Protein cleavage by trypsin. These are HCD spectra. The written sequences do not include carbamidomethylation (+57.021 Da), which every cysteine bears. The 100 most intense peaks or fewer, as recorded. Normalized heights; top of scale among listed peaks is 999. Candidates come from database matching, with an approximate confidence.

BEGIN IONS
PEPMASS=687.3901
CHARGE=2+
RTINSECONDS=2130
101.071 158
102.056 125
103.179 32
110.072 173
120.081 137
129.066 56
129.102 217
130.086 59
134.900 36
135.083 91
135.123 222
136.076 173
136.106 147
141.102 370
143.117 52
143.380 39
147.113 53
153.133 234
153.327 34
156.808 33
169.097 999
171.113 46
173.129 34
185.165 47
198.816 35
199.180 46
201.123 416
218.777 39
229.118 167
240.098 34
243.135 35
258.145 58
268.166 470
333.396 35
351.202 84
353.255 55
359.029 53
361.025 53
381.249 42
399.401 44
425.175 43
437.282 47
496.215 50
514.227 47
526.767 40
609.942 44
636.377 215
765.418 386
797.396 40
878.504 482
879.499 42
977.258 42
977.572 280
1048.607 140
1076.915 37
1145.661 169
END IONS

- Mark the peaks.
  101.071 (imm. Q); 102.056 (imm. E); 135.123 (y(1)-H2O+); 136.106 (y(1)-NH3+); 153.133 (y(1)+); 201.123 (a(2)+); 229.118 (b(2)+); 268.166 (internal-PAV); 381.249 (internal-PAVI); 437.282 (y(4)+); 636.377 (y(6)+); 765.418 (y(7)+); 878.504 (y(8)+); 977.572 (y(9)+); 1048.607 (y(10)+); 1145.661 (y(11)+)

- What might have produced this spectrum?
  VEPAVIEAQNAVK[Label:13C(6)] 99%

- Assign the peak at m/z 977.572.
  The peak at m/z 977.572 is the ion y(9)+, which here means the last 9 residues (VIEAQNAVK), charge 1+.

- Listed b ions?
  b2.

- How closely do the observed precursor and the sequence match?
  The m/z should be 687.3902 in theory, so the error is -0.1 ppm.

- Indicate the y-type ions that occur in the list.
  y1, y4, y6, y7, y8, y9, y10 and y11.